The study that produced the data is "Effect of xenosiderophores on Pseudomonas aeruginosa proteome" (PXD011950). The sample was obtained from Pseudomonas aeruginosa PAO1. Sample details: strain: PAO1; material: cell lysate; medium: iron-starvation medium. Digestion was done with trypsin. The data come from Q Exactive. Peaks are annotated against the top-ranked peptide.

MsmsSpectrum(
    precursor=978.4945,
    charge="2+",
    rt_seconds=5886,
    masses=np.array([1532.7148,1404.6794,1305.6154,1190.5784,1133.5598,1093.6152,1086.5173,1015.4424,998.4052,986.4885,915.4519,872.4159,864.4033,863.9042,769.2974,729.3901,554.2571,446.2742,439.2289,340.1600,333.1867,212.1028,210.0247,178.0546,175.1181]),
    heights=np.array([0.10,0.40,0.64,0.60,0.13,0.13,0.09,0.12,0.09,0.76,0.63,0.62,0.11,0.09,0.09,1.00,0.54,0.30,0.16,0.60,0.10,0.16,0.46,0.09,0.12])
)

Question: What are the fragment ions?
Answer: 175.1181: y1 +R | 333.1867: y3 +SA | 446.2742: y4 +L | 729.3901: y7 +PAD | 915.4519: y9 +GE | 986.4885: y10 +A | 1133.5598: y11 +F | 1190.5784: y12 +G | 1305.6154: y13 +D | 1404.6794: y14 +V | 1532.7148: y15 +Q | 872.4159: y17²⁺ +PN | 863.9042: y17-NH3²⁺ | 212.1028: internal PN | 340.1600: internal PNQ | 439.2289: internal PNQV | 554.2571: internal PNQVD | 864.4033: y17-NH3²⁺+i

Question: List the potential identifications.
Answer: VLPNQVDGFAGEPADLSAR
Estimated probability: 0.99